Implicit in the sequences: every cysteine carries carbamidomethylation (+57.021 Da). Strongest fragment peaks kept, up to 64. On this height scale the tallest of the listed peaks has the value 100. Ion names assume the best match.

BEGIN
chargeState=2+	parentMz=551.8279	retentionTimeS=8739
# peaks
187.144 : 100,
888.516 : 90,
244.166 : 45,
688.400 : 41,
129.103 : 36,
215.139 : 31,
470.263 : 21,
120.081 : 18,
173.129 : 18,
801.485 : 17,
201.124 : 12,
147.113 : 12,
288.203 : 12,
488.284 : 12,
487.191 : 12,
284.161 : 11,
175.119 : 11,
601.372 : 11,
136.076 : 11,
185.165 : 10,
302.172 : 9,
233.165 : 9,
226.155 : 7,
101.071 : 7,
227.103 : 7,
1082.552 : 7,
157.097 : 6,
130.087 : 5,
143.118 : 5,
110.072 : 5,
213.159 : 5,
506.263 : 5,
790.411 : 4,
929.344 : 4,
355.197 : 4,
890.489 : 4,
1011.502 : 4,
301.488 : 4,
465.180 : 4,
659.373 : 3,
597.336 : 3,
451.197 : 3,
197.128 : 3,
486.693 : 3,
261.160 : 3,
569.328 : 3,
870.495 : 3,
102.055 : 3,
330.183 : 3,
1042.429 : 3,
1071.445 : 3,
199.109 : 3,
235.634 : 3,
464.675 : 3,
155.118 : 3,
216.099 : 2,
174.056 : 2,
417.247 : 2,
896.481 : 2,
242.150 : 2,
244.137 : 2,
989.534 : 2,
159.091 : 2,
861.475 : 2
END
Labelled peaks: 175.119: y1, 288.203: y2, 417.247: y3, 488.284: y4, 601.372: y5, 688.400: y6, 801.485: y7, 888.516: y8, 215.139: b2, 302.172: b3, 197.128: b2-18, 284.161: b3-18, 187.144: a2, 173.129: int LS-28, 201.124: int LS, 102.055: imm. E
Matches: {"TLSLSLAELR": 0.99}
Theoretical neutral mass: 1101.6394 Da | Mass error: +1.7 ppm | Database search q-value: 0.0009 | Protein: Sulfite oxidase (SUOX, P07850) | Taxon: Gallus gallus | Order taken from the database: T1-L2

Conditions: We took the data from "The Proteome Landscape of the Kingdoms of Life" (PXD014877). Sample conditions: organism: Gallus gallus; fraction: high-pH fraction 7. Proteins were digested with trypsin. Peptides were fragmented with HCD and the spectra were recorded on Q Exactive.